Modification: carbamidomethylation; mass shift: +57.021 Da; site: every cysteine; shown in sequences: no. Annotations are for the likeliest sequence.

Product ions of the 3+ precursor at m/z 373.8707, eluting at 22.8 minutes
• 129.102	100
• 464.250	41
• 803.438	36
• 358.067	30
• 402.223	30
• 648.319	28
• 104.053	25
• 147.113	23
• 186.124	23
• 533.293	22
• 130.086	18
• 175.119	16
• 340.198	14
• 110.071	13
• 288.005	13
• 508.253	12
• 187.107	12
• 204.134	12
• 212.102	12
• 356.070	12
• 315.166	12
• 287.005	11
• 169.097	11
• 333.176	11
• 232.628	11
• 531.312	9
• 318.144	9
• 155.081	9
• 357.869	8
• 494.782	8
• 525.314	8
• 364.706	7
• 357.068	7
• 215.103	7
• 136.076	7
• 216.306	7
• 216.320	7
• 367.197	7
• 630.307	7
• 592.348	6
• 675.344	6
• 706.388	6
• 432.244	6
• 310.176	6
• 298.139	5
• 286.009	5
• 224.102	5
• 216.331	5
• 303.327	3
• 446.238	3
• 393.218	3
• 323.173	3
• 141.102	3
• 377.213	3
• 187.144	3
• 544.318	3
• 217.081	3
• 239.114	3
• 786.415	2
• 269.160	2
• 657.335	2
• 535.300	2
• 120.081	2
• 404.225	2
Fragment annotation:
ion	m/z
immonium M	104.053
y1-H2O	129.102
y1-NH3	130.086
immonium Y	136.076
y1	147.113
y4^2	232.628
y2	310.176
int PGY	318.144
int KPN	340.198
y3	367.197
y7^2	402.223
y4-H2O	446.238
y4	464.250
y9^2	494.782
y5	592.348
int PNKPGY	657.335
y6	706.388
y7-NH3	786.415
y7	803.438
Rank 1: MGKPNKPGYK (confident, 99%)
Explained intensity: 47%; Measured neutral mass: 1118.590 Da

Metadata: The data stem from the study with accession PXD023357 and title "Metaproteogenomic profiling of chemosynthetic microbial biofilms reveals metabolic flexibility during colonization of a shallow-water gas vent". Experimental condition: organism: microbial mat metagenome (Epsilon- and Gammaproteobacteria); material: filamentous microbial biofilm; setting: shallow-water marine gas vent, about 3 m depth; extract: total protein, Laemmli buffer and urea, in-gel trypsin digest; method: label-free nanoLC-MS/MS, C18, Q Exactive HF, data-dependent acquisition. Enzyme: trypsin.